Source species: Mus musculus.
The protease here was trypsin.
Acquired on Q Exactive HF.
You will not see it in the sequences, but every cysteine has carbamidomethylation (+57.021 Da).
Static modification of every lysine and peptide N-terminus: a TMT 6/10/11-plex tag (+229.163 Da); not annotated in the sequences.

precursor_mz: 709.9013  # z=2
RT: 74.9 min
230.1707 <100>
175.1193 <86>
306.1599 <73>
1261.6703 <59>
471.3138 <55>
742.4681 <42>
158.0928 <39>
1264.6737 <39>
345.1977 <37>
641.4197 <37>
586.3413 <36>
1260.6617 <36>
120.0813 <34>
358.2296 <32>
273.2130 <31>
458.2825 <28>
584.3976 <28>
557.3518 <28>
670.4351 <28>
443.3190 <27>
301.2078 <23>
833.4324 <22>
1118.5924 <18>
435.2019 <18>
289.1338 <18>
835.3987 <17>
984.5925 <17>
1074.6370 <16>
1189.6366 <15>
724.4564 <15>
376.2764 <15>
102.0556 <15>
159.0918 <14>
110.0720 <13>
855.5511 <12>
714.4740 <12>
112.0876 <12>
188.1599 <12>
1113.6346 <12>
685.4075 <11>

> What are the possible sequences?
AGLLGTLEEMR (99%)

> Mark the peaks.
ion	m/z
E immonium	102.06
R-NH3 immonium	112.09
y1-NH3	158.09
y1	175.12
cleaved tag	230.17
a1	273.21
y2-NH3	289.13
b1	301.21
y2	306.16
b2	358.23
y3	435.20
a3	443.32
b3	471.31
b4	584.40
b5	641.42
a6	714.47
b6-H2O	724.46
b6	742.47
y7	835.40
b7	855.55
b8	984.59
b9	1113.63
y10	1118.59

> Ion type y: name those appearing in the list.
y1, y2, y3, y7 and y10.

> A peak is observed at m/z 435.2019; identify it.
It is y3 at m/z 435.2019: the last 3 residues (EMR), charge 1+.

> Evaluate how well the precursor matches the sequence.
The error is +5.5 ppm relative to the theoretical m/z of 709.8974.